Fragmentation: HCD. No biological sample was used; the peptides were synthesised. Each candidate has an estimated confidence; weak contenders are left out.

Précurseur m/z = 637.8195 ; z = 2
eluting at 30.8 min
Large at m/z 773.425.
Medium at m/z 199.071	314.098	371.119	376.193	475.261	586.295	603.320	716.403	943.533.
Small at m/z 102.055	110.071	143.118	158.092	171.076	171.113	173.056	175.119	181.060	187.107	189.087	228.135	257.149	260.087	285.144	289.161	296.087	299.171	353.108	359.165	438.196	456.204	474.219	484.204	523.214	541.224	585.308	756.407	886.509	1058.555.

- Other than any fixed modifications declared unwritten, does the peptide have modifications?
  Modifications to report: none.

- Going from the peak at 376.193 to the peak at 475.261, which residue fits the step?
  The gap amounts to 99.068; the matching residue is valine (V) at residue mass 99.068.

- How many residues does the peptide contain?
  13 residues in total.

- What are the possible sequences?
  ESDGLGIQVSGGR
Chance of being right: 0.99
Close rivals: n/a

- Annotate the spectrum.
  y1 at 175.12, y3 at 289.16, y4 at 376.19, y5 at 475.26, y6 at 603.32, y7 at 716.40, y8 at 773.43, y9 at 886.51, y10 at 943.53, y11 at 1058.56, y1-NH3 at 158.09, y4-NH3 at 359.17, y6-H2O at 585.31, y6-NH3 at 586.30, b2-H2O at 199.07, b3-H2O at 314.10, b4-H2O at 371.12, b5-H2O at 484.20, b6-H2O at 541.22, a1 at 102.06, a2 at 189.09, internal GL-CO at 143.12, internal GL at 171.11, internal DG at 173.06, internal VS at 187.11, internal QV at 228.14, internal SDG at 260.09, internal GIQ at 299.17

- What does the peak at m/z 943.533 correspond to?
  For m/z 943.533, the assignment is y10: the last 10 residues (GLGIQVSGGR), charge 1+.

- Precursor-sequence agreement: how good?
  The mass error is -1.4 ppm, as the calculated m/z is 637.8204.

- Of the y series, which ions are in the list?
  y1, y3, y4, y5, y6, y7, y8, y9, y10 and y11.